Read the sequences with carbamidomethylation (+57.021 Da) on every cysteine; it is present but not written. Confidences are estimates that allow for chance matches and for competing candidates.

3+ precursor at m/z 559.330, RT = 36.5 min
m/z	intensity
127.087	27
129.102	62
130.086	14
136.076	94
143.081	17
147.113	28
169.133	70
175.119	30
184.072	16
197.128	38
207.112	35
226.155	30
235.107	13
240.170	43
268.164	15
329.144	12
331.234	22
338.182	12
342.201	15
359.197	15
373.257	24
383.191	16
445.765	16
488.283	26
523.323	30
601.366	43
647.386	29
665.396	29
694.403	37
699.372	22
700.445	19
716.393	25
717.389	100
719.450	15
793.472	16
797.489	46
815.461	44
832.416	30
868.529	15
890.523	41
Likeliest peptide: AAPKPVTPVVQQEAIK (confidence 90%)
Theoretical neutral mass: 1674.9669 Da; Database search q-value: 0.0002; Taxon: Dreissena polymorpha; Order not shown by the fragments: P3-T7, P8-V9, Q11-E13, A14-I15
Peak identities: 129.102 y1-H2O; 130.086 y1-NH3; 143.081 b2; 147.113 y1; 331.234 y3; 647.386 b7-H2O; 665.396 b7; 699.372 y6-NH3; 716.393 y6; 815.461 y7
Likely also present: YADSKDKAPVIDVVR [z=3] - 175.119 y1; 235.107 b2; 373.257 y3; 488.283 y4; 601.366 y5; 797.489 y7; 868.529 y8

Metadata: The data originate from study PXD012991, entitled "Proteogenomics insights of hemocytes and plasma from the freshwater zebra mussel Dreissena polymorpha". Species sampled: Dreissena polymorpha. Cleaved with trypsin. The instrument used was Q Exactive.